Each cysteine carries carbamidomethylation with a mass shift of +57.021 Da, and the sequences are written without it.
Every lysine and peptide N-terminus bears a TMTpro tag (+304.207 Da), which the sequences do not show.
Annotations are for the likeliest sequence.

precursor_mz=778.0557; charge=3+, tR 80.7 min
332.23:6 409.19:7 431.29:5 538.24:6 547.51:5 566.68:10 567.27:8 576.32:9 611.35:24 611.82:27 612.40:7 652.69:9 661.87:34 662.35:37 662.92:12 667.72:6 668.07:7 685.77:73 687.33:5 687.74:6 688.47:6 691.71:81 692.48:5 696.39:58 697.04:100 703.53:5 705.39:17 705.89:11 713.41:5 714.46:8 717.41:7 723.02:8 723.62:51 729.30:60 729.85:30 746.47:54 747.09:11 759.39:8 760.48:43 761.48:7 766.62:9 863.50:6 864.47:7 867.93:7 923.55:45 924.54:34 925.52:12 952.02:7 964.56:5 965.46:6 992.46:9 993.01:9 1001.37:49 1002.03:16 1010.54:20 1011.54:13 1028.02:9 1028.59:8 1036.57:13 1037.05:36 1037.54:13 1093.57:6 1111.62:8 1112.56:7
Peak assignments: 332.23 (y3+ +ALE), 431.29 (y4+ +V), 713.41 (y7+ +NPA), 923.55 (y9+ +PI), 1010.54 (y10+ +S), 1111.62 (y11+ +T), 576.32 (b3+ +EAA), 611.35 (b11++), 661.87 (b12++ +T), 705.39 (b13++ +S), 1001.37 (b19++), 1036.57 (b20++ +A), 696.39 (b13-H2O++ or y7-NH3+), 924.54 (y9+ isotope), 1011.54 (y10+ isotope)
Putative peptide: EAAGGNDSSGATSPINPAVALE (prob. 0.90)
Modified residues: only the fixed ones
Calculated monoisotopic mass: 2331.1515 Da
Intensity explained: 28%
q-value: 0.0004
Source protein: Neural cell adhesion molecule L1 (L1CAM, P32004)
Taxon: Homo sapiens
Residues the ladder does not order: E1-A3, G4-A11, P14-I15, N16-A18, L21-E22

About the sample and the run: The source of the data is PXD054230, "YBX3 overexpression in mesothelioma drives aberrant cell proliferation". Species: Homo sapiens. The digest was prepared with trypsin. How were the spectra acquired? On Orbitrap Fusion Lumos, using CID. Fragment tolerance: 0.5 m/z.